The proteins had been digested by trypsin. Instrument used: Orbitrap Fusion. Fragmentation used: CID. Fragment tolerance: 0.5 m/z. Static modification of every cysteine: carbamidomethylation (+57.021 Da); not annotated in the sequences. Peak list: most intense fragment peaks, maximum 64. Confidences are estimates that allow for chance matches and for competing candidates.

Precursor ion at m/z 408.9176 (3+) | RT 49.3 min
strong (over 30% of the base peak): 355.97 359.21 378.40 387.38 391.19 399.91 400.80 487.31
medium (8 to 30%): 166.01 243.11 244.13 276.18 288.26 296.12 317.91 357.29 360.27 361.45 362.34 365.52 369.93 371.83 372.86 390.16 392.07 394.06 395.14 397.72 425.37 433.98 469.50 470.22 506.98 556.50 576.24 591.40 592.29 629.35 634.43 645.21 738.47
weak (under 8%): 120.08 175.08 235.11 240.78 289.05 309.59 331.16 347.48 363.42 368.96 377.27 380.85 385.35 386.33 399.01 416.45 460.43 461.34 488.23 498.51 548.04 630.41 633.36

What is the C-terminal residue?
Arginine (R)

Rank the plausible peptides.
  LVHLQFQALR: 99%

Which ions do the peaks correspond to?
120.08 is F immonium; 175.08 is y1+; 288.26 is y2+; 296.12 is b5++; 317.91 is y5++; 359.21 is y3+; 360.27 is y3+ isotope; 369.93 is b6++; 433.98 is b7++; 469.50 is b8++; 487.31 is y4+; 488.23 is y4+ isotope; 506.98 is y8++; 556.50 is y9++; 591.40 is b5+; 592.29 is b5+ isotope; 634.43 is y5+; 738.47 is b6+

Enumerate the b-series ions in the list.
b5, b6, b7 and b8.

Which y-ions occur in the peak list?
y1, y2, y3, y4, y5, y8 and y9.

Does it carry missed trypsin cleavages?
None present.

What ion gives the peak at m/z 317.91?
m/z 317.91 is y5++: the last 5 residues (FQALR), charge 2+.